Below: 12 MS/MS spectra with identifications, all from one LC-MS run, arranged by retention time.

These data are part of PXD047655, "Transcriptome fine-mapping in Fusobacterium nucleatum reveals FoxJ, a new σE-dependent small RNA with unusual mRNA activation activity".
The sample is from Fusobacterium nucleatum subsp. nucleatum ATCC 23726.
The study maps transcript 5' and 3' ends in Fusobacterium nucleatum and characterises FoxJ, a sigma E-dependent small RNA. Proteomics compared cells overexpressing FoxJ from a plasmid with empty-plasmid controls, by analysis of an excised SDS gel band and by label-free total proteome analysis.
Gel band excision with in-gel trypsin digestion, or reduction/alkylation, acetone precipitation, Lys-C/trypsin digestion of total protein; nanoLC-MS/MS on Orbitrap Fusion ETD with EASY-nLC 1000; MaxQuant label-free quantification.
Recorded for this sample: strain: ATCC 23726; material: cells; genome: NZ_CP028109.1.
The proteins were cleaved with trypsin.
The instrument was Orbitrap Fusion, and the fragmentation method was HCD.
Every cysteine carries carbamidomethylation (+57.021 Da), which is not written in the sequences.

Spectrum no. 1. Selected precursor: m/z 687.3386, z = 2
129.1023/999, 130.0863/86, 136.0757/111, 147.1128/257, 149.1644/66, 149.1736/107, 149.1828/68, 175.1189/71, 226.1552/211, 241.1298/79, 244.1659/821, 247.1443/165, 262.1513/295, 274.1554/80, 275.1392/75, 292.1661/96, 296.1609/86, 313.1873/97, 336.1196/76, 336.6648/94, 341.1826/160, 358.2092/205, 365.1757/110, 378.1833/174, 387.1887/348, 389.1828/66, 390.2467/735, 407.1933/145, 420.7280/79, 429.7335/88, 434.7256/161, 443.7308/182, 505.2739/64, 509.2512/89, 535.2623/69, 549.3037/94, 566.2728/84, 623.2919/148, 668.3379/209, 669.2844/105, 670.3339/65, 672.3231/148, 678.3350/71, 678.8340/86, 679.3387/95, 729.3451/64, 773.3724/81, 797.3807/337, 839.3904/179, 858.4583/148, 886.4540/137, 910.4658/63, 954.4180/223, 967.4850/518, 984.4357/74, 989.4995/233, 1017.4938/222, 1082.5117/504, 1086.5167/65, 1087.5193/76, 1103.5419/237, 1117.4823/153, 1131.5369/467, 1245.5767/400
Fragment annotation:
- 129.1023: y1-H2O
- 130.0863: y1-NH3
- 136.0757: imm. Y
- 147.1128: y1
- 274.1554: b2-H2O
- 275.1392: b2-NH3
- 292.1661: b2
- 336.1196: internal-YDG
- 389.1828: b3-H2O
- 390.2467: y3
- 407.1933: b3
- 505.2739: y4
- 623.2919: y10(2+)
- 668.3379: y5
- 678.3350: parent-H2O(2+)
- 678.8340: parent-H2O(2+) 13C
- 679.3387: parent-H2O(2+) 13C2
- 797.3807: y6
- 910.4658: y7
- 967.4850: y8
- 984.4357: b8
- 1082.5117: y9
- 1245.5767: y10
Possible identities:
1. KYDGIEYDSRK - 99%
Cleavages seen: 9 of 10
Protein: UDP-N-acetylmuramoyl-L-alanyl-D-glutamate--2,6-diaminopimelate ligase (murE, Q8R635)
Apparently also in the isolation window: TRNYHTLMNPK/2 at m/z 687.85, with y2 244.1659, y3 358.2092, b4 535.2623, b5 672.3231, b6 773.3724, b7 886.4540, b8 1017.4938, b9 1131.5369

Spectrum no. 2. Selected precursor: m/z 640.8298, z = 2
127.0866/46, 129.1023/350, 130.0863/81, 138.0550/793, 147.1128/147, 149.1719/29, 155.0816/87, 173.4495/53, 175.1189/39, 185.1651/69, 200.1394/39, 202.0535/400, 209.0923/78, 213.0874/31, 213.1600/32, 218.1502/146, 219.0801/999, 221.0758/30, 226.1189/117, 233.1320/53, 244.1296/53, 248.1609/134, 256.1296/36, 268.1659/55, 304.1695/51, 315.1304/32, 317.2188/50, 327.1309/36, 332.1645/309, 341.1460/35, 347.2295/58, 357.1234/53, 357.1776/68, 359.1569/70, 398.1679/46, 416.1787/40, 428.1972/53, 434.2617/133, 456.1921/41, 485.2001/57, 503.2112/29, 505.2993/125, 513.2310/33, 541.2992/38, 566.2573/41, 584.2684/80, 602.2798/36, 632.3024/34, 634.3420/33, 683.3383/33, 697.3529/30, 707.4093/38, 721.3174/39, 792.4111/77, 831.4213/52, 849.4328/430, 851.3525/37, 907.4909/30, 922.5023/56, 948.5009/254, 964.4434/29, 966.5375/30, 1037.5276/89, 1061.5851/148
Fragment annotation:
- 129.1023: y1-H2O
- 130.0863: y1-NH3
- 147.1128: y1
- 200.1394: y2-H2O
- 218.1502: y2
- 226.1189: b2-H2O
- 244.1296: b2
- 317.2188: y3
- 341.1460: b3-H2O
- 359.1569: b3
- 707.4093: y6
- 851.3525: b7
- 922.5023: y8
- 964.4434: b8
- 1037.5276: y9
Possible identities:
1. DKDSQYNLVAK - 90%
Cleavages seen: 7 of 10
Protein: Uncharacterized protein (HMPREF0397_0711, D5RBX6)
Apparently also in the isolation window: AM(ox)IVGGTEASVTK/2 at m/z 640.33, with b2 219.0801, y2 248.1609, b3 332.1645, y3 347.2295, y4 434.2617, y5 505.2993, y6 634.3420, y8 792.4111, y9 849.4328, y10 948.5009, y11 1061.5851

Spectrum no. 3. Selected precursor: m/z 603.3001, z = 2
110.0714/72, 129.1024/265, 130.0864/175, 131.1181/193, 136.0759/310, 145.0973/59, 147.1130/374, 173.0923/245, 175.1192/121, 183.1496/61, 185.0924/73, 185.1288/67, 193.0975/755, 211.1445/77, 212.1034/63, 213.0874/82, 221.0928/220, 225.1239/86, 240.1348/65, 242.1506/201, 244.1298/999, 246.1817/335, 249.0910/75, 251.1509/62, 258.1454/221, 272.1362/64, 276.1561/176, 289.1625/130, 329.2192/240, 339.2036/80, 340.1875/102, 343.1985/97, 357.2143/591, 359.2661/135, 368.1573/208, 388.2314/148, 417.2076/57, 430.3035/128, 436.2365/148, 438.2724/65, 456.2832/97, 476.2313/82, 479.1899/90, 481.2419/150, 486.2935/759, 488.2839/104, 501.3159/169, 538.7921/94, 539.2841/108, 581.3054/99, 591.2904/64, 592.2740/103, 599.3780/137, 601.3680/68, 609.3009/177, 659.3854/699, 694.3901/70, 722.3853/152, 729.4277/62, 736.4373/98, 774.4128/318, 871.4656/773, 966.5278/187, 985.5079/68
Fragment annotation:
- 136.0759: imm. Y
- 175.1192: y1
- 193.0975: a2
- 221.0928: b2
- 272.1362: y2-NH3
- 289.1625: y2
- 388.2314: y3
- 436.2365: y8(2+)
- 501.3159: y4
- 659.3854: y6
- 774.4128: y7
- 871.4656: y8
- 985.5079: y9
Possible identities:
1. GYNPDGTLVNR - 99%
Cleavages seen: 8 of 10
Protein: 5-oxoprolinase subunit A (pxpA, Q8RG75)

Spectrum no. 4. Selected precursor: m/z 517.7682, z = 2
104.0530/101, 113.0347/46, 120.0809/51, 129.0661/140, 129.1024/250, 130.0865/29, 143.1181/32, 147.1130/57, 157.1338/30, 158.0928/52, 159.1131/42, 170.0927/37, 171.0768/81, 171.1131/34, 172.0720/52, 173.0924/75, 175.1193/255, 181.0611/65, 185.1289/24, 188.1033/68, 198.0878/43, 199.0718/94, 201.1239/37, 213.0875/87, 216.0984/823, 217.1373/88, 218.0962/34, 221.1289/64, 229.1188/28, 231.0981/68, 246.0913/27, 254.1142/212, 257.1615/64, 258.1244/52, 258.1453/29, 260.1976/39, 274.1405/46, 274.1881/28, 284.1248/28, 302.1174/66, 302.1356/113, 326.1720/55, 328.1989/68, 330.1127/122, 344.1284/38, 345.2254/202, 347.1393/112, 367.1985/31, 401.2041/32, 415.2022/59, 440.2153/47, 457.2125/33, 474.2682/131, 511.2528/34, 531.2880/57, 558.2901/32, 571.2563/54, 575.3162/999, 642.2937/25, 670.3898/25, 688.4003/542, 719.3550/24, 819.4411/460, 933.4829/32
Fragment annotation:
- 104.0530: imm. M
- 143.1181: internal-AV-CO
- 158.0928: y1-NH3
- 171.1131: internal-AV
- 175.1193: y1
- 188.1033: a2
- 198.0878: b2-H2O
- 199.0718: b2-NH3
- 213.0875: internal-TE-H2O
- 216.0984: b2
- 218.0962: internal-NM-CO
- 231.0981: internal-TE
- 246.0913: internal-NM
- 257.1615: y2-NH3
- 274.1881: y2
- 284.1248: internal-TEA-H2O
- 302.1356: internal-TEA
- 328.1989: y3-NH3
- 330.1127: b3-NH3
- 345.2254: y3
- 347.1393: b3
- 401.2041: internal-TEAV
- 474.2682: y4
- 558.2901: y5-NH3
- 575.3162: y5
- 670.3898: y6-H2O
- 688.4003: y6
- 819.4411: y7
- 933.4829: y8
Possible identities:
1. TNMITEAVR - 99%
Cleavages seen: 8 of 8
Protein: Urocanate reductase (HMPREF0397_1462, D5RE27)

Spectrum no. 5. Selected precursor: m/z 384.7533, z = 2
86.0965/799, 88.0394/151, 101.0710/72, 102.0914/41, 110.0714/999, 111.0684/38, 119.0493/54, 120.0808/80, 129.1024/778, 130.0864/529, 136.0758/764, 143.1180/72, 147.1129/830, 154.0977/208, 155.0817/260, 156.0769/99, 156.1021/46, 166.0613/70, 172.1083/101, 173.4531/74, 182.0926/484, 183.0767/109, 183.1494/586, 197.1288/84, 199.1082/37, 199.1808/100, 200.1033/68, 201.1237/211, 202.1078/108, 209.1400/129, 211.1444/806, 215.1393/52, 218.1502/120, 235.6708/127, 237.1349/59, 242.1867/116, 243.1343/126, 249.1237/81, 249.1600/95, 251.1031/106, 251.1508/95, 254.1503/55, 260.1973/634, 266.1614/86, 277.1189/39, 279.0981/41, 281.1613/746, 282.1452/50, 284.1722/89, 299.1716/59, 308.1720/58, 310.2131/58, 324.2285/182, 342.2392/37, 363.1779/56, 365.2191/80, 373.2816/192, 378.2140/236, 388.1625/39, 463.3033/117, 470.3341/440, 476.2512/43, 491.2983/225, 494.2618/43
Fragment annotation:
- 86.0965: imm. L/I
- 101.0710: a1
- 129.1024: y1-H2O
- 130.0864: y1-NH3
- 147.1129: y1
- 172.1083: a2
- 182.0926: b2-H2O
- 183.0767: b2-NH3
- 183.1494: internal-PL-CO
- 197.1288: internal-VP
- 200.1033: b2
- 211.1444: internal-PL
- 235.6708: y4(2+)
- 242.1867: y2-H2O
- 260.1973: y2
- 281.1613: b3-H2O
- 282.1452: b3-NH3
- 299.1716: b3
- 310.2131: internal-VPL
- 324.2285: internal-PLL
- 373.2816: y3
- 378.2140: b4-H2O
- 470.3341: y4
- 491.2983: b5-H2O
Possible identities:
1. QAVPLLK - 99%
Cleavages seen: 5 of 6
Protein: DNA-directed RNA polymerase subunit beta (rpoB, Q8RHI6)

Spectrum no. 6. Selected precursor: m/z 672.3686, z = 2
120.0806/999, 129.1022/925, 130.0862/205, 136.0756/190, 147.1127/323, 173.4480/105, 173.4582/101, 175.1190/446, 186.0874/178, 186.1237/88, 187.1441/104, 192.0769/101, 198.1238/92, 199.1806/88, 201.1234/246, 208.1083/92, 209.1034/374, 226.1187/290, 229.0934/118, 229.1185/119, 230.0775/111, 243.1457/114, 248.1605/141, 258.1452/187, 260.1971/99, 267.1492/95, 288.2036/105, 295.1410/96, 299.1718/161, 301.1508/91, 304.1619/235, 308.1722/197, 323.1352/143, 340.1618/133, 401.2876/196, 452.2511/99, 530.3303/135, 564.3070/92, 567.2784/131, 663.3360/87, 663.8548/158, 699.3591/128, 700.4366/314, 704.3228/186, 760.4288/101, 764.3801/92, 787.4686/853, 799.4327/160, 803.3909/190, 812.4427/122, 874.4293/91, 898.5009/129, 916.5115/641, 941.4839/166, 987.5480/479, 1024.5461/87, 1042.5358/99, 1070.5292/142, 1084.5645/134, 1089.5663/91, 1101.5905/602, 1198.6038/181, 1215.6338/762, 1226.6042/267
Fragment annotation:
- 175.1190: y1
- 186.0874: internal-NA
- 226.1187: b2-NH3
- 229.0934: internal-NN
- 243.1457: b2
- 258.1452: internal-SGI
- 288.2036: y2
- 340.1618: b3-NH3
- 401.2876: y3
- 530.3303: y4
- 663.8548: parent-NH3(2+)
- 700.4366: y6
- 787.4686: y7
- 898.5009: y8-H2O
- 916.5115: y8
- 987.5480: y9
- 1084.5645: y10-NH3
- 1101.5905: y10
- 1198.6038: y11-NH3
- 1215.6338: y11
Possible identities:
1. KNNAESGIELLR - 99%
Cleavages seen: 10 of 11
Protein: Cell division protein FtsZ (ftsZ, D5RBA6)

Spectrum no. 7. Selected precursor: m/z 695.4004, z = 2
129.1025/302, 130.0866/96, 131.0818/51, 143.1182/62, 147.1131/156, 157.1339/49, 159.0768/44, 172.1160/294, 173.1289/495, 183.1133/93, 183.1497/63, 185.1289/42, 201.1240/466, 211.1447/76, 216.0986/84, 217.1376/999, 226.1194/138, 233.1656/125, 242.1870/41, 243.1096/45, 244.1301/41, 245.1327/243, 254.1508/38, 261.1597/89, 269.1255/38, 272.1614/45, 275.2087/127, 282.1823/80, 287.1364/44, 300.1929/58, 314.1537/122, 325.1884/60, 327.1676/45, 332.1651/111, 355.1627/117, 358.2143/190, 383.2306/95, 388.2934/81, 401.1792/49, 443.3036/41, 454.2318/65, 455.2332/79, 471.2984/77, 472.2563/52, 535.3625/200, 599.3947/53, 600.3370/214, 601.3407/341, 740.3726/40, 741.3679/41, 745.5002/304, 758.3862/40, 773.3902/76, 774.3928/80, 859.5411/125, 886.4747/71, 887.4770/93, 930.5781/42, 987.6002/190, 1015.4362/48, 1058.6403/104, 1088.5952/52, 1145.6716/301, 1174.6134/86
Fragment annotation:
- 129.1025: y1-H2O
- 130.0866: y1-NH3
- 147.1131: y1
- 216.0986: internal-SAG
- 217.1376: a2
- 243.1096: internal-GAN
- 245.1327: b2
- 254.1508: internal-LSA-H2O
- 272.1614: internal-LSA
- 275.2087: y2
- 287.1364: internal-SAGA
- 314.1537: b3-H2O
- 325.1884: internal-NPI
- 332.1651: b3
- 358.2143: internal-PIF
- 388.2934: y3
- 471.2984: internal-PIFL
- 472.2563: internal-NPIF
- 535.3625: y4
- 599.3947: internal-PIFLK
- 745.5002: y6
- 859.5411: y7
- 930.5781: y8
- 987.6002: y9
- 1058.6403: y10
- 1145.6716: y11
Possible identities:
1. MLSAGANPIFLKK - 99%
Cleavages seen: 10 of 12
Protein: Chaperonin GroEL (groEL, Q8R5X7)

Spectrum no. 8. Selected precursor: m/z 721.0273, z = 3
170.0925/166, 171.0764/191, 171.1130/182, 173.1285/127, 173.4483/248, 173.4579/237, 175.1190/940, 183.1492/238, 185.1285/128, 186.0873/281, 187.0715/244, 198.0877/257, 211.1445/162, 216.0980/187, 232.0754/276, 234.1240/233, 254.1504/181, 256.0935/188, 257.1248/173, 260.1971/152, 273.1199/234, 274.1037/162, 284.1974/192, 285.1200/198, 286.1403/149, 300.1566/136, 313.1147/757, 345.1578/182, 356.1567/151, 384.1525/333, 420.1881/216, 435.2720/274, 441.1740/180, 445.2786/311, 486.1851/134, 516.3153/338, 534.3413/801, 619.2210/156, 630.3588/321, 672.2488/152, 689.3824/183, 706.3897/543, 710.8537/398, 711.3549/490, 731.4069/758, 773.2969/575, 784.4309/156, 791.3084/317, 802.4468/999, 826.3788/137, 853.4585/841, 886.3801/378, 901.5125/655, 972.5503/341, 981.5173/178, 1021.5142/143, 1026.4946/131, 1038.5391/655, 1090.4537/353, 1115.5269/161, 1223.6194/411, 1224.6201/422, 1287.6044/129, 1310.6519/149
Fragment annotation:
- 256.0935: b3-H2O
- 257.1248: internal-AGQ
- 260.1971: y2
- 274.1037: b3
- 286.1403: internal-ADV
- 300.1566: internal-IAD
- 445.2786: y4
- 486.1851: b5-H2O
- 516.3153: y5
- 619.2210: b6
- 630.3588: y6
- 672.2488: b7-H2O
- 731.4069: y7
- 773.2969: b8-H2O
- 784.4309: y8-H2O
- 791.3084: b8
- 802.4468: y8
- 886.3801: b9-H2O
- 901.5125: y9
- 972.5503: y10
- 1090.4537: b11
Possible identities:
1. SGETEDATIADVAVATNAGQIK - 99%
Cleavages seen: 12 of 21
Protein: Enolase (eno, Q8RI55)
Apparently also in the isolation window: QSGGAGQFGDVFIR/2 at m/z 719.86, with y1 175.1190, b2 216.0980, b3 273.1199, y3 435.2720, y4 534.3413, y6 706.3897, y7 853.4585, y8 981.5173, y9 1038.5391, y12 1223.6194, y13 1310.6519

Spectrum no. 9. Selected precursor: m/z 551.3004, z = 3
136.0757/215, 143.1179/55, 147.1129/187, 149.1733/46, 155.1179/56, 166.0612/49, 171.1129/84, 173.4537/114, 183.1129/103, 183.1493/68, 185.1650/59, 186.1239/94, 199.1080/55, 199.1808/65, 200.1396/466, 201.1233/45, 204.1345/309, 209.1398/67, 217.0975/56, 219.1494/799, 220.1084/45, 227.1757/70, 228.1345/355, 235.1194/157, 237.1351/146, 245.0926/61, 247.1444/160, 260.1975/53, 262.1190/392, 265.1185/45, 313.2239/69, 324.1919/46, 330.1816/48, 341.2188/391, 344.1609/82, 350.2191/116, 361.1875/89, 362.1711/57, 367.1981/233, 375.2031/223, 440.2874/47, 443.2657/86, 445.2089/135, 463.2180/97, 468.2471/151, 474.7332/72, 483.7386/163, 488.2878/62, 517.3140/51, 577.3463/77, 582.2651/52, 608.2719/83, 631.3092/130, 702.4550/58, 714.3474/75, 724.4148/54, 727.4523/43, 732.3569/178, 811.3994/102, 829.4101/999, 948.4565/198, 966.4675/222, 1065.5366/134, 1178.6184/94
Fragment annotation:
- 136.0757: imm. Y
- 147.1129: y1
- 171.1129: internal-PT-CO
- 186.1239: y2-H2O
- 199.1080: internal-PT
- 199.1808: internal-LL-CO
- 200.1396: internal-NL-CO
- 204.1345: y2
- 209.1398: internal-VH-CO
- 219.1494: a2
- 227.1757: internal-LL
- 228.1345: internal-NL
- 235.1194: internal-HP
- 237.1351: internal-VH
- 247.1444: b2
- 262.1190: internal-FN
- 265.1185: internal-TY
- 341.2188: internal-NLL
- 344.1609: b3-NH3
- 350.2191: internal-LVH
- 361.1875: b3
- 362.1711: internal-PTY
- 367.1981: y3
- 375.2031: internal-FNL
- 440.2874: internal-NLLV
- 463.2180: internal-PTYT
- 468.2471: y4
- 474.7332: y8-H2O(2+)
- 483.7386: y8(2+)
- 488.2878: internal-FNLL
- 631.3092: y5
- 714.3474: y6-H2O
- 732.3569: y6
- 811.3994: y7-H2O
- 829.4101: y7
- 948.4565: y8-H2O
- 966.4675: y8
- 1065.5366: y9
- 1178.6184: y10
Possible identities:
1. VFNLLVHPTYTYGK - 99%
Cleavages seen: 12 of 13
Protein: AlgX/AlgJ SGNH hydrolase-like domain-containing protein (HMPREF0397_1937, D5RFF2)

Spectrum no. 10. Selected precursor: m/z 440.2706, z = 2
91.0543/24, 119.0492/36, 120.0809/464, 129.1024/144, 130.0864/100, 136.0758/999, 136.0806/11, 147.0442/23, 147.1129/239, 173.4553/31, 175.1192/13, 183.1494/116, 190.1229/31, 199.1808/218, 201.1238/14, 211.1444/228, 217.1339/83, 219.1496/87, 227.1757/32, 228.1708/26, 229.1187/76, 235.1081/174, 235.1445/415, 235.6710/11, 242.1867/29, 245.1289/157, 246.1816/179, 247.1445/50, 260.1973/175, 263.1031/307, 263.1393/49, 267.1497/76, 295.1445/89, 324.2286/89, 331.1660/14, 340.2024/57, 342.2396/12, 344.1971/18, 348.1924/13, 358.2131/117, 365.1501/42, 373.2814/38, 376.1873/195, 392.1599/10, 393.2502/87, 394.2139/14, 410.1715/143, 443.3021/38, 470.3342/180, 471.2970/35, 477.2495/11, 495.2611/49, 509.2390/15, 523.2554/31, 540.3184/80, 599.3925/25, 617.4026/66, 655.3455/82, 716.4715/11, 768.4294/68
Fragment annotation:
- 120.0809: imm. F
- 129.1024: y1-H2O
- 130.0864: y1-NH3
- 136.0758: imm. Y
- 147.1129: y1
- 183.1494: internal-PL-CO
- 211.1444: internal-PL
- 219.1496: internal-VF-CO
- 235.1445: a2
- 235.6710: y4(2+)
- 242.1867: y2-H2O
- 245.1289: b2-H2O
- 247.1445: internal-VF
- 260.1973: y2
- 263.1393: b2
- 324.2286: internal-PLL
- 344.1971: internal-VFP
- 358.2131: internal-FPL
- 373.2814: y3
- 470.3342: y4
- 471.2970: internal-FPLL
- 617.4026: y5
- 716.4715: y6
Possible identities:
1. YVFPLLK - 99%
Cleavages seen: 6 of 6
Protein: Polysaccharide deacetylase (HMPREF0397_2065, D5RFT0)
Apparently also in the isolation window: ILDFFVK/2 at m/z 441.26, with b2 227.1757, y2 246.1816, y3 393.2502, y4 540.3184, y5 655.3455, y6 768.4294

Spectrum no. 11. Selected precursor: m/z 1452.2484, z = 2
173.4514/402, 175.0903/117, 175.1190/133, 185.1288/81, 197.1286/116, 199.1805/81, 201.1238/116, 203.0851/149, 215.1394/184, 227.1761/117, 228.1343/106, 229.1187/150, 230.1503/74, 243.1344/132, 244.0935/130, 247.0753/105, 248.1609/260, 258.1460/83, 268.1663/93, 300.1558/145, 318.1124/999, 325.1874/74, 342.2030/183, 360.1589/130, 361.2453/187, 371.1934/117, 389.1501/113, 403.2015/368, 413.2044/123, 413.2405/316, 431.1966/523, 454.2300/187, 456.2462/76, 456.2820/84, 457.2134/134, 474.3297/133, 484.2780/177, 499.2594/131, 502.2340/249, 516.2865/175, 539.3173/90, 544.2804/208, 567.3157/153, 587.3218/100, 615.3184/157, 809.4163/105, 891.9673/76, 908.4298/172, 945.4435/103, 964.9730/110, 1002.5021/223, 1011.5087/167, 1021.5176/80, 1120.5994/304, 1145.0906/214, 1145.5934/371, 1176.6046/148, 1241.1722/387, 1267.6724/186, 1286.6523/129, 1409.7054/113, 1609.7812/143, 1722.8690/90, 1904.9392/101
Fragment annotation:
- 175.0903: a2
- 203.0851: b2
- 228.1343: internal-GIG
- 230.1503: y2-H2O
- 248.1609: y2
- 268.1663: internal-PGI
- 300.1558: internal-IGE
- 318.1124: b3
- 325.1874: internal-PGIG
- 342.2030: internal-DLL
- 360.1589: internal-MDL
- 361.2453: y3
- 403.2015: a4
- 413.2405: internal-DLLA
- 431.1966: b4
- 454.2300: internal-PGIGE
- 474.3297: y4
- 516.2865: a5
- 544.2804: b5
- 567.3157: internal-PGIGEI
- 587.3218: a6
- 615.3184: b6
- 1002.5021: y18-H2O(2+)
- 1011.5087: y18(2+)
- 1145.0906: y21(2+)
- 1145.5934: y21(2+) 13C
- 1609.7812: y14
- 1722.8690: y15
Possible identities:
1. AMDLLAPGIGEIIGGSQREDNYELLTK - 90%
Cleavages seen: 11 of 26
Protein: Asparagine--tRNA ligase (asnS, Q8RH70)

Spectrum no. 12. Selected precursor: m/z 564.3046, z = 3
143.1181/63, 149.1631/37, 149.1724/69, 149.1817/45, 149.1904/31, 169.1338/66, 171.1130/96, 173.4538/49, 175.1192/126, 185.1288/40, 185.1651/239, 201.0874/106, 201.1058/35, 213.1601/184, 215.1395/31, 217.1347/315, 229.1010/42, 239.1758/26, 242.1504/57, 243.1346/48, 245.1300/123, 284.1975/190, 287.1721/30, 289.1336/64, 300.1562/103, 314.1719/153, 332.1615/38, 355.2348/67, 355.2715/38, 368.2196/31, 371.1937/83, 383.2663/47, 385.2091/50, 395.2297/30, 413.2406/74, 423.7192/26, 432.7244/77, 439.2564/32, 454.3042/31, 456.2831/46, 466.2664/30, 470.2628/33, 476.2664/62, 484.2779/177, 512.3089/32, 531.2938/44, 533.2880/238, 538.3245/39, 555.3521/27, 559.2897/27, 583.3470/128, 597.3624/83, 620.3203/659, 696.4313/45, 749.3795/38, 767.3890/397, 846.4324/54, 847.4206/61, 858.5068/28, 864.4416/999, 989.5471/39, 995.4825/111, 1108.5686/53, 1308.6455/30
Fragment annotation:
- 143.1181: internal-AV-CO
- 171.1130: internal-AV
- 175.1192: y1
- 185.1288: internal-LA
- 185.1651: a2
- 201.0874: internal-AE
- 201.1058: internal-MP-CO
- 213.1601: b2
- 215.1395: internal-EL-CO
- 217.1347: internal-PF-CO
- 229.1010: internal-MP
- 242.1504: internal-AVA
- 243.1346: internal-EL
- 245.1300: internal-PF
- 284.1975: b3
- 289.1336: y2-NH3
- 300.1562: internal-VAE
- 314.1719: internal-AEL
- 332.1615: internal-PFS
- 355.2348: internal-LAVA
- 355.2715: a4
- 371.1937: internal-AVAE
- 383.2663: b4
- 413.2406: internal-VAEL
- 423.7192: y8-H2O(2+)
- 432.7244: y8(2+)
- 454.3042: b5
- 476.2664: y4
- 533.2880: y5
- 555.3521: a6
- 559.2897: internal-PFSGGL
- 583.3470: b6
- 620.3203: y6
- 696.4313: b7
- 749.3795: y7-H2O
- 767.3890: y7
- 846.4324: y8-H2O
- 847.4206: y8-NH3
- 864.4416: y8
- 995.4825: y9
- 1108.5686: y10
- 1308.6455: y12
Possible identities:
1. VLAVAELMPFSGGLMR - 99%
Cleavages seen: 12 of 15
Protein: Pyridine nucleotide-disulfide oxidoreductase (HMPREF0397_0780, D5RC45)